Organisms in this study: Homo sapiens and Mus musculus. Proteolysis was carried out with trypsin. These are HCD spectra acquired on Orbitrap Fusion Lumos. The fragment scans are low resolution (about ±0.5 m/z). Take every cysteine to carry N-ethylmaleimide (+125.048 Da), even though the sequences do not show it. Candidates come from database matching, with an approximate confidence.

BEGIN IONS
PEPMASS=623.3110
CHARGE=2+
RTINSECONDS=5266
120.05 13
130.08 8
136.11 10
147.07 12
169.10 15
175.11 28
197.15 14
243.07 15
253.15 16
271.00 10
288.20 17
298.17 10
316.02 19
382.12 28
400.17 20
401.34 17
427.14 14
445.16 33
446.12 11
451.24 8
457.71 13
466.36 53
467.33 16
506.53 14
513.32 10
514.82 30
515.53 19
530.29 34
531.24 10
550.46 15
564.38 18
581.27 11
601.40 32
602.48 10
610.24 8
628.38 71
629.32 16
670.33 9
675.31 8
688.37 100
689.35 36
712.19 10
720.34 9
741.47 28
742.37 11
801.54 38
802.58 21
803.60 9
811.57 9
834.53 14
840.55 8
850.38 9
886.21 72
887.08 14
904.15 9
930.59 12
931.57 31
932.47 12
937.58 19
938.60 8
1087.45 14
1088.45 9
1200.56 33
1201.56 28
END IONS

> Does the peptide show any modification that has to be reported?
The answer is no.

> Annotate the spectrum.
y1: 175.11
y2: 288.20
y4: 530.29
y5: 601.40
y6: 688.37
y7: 801.54
y8: 930.59
b2: 316.02
b3: 445.16
y4-NH3: 513.32
b2-H2O: 298.17
b3-H2O: 427.14
b3 13C: 446.12
y4 13C: 531.24
y5 13C: 602.48
y6 13C: 689.35
y7 13C: 802.58

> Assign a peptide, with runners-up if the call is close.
{"CSEISAELIR": "99%"}

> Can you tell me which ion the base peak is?
What appears at m/z 688.37 is y6, namely the last 6 residues (SAELIR), charge 1+.